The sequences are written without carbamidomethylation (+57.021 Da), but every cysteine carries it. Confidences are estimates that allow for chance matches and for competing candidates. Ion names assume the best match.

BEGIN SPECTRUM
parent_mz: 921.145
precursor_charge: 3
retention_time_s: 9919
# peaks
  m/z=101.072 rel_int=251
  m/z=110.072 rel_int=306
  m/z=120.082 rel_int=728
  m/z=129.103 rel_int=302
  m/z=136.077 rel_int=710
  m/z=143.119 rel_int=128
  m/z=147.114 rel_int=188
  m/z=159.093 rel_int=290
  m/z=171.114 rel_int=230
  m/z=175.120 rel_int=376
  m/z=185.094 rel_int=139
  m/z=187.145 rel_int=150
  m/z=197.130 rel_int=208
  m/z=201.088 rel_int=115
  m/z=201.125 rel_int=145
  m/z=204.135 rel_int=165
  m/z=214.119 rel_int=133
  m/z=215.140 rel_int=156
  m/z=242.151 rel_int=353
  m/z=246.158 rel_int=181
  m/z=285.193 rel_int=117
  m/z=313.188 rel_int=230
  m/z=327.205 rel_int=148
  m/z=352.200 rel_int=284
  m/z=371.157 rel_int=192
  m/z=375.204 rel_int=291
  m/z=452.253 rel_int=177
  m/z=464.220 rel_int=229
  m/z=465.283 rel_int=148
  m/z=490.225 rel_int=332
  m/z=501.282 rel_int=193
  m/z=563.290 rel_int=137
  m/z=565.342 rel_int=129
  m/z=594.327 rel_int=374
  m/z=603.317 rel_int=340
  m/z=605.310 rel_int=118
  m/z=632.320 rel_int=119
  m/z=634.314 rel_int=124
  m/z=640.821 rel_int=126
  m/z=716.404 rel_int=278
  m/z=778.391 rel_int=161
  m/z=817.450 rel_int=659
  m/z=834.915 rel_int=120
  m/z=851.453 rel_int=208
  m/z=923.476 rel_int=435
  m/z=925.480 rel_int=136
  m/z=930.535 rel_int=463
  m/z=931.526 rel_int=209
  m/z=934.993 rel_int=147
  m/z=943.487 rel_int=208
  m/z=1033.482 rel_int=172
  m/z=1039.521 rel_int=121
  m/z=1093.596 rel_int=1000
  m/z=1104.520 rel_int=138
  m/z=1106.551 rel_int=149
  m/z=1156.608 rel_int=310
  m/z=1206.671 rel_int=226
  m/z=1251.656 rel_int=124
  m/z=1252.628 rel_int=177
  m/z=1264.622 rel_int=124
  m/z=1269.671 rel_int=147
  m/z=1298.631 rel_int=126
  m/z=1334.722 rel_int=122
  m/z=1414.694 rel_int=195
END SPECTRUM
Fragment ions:
1093.596,y9
120.082,immonium F
136.077,immonium Y
817.450,y7
930.535,y8
175.120,y1
594.327,b5
242.151,internal QI
603.317,y5
490.225,y4
110.072,immonium H
375.204,y3
352.200,b3
716.404,y6
101.072,immonium Q
1206.671,y10
197.130,b2-H2O
246.158,y2
778.391,b14²⁺
215.140,b2
187.145,a2
465.283,b4
185.094,internal PS
925.480,b8
640.821,b12-H2O²⁺
1298.631,b12
1334.722,y11
1039.521,b9
834.915,b15²⁺
605.310,b11-H2O²⁺
201.088,internal AE
What it could be:
* TLHLEPSFNTSAEQIYLTLLDEAR [very high, 99%]
PTMs: none; Calculated monoisotopic mass: 2760.3970 Da; Explained intensity: 60%; Cleavages seen: 18 of 23; Species: Candida albicans; Neutral mass: 2760.413 Da; Order not fixed by the main ion series: T1-L2, P6-F8, T10-A12

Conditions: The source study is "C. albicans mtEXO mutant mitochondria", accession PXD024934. Sample species: Candida albicans. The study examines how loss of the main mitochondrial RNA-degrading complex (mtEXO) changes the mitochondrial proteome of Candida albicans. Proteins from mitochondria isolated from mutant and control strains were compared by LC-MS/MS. The sample: material: isolated mitochondria; extract: FASP trypsin digest. Cleaved with trypsin. Fragmentation by HCD; spectra measured on LTQ Orbitrap Elite.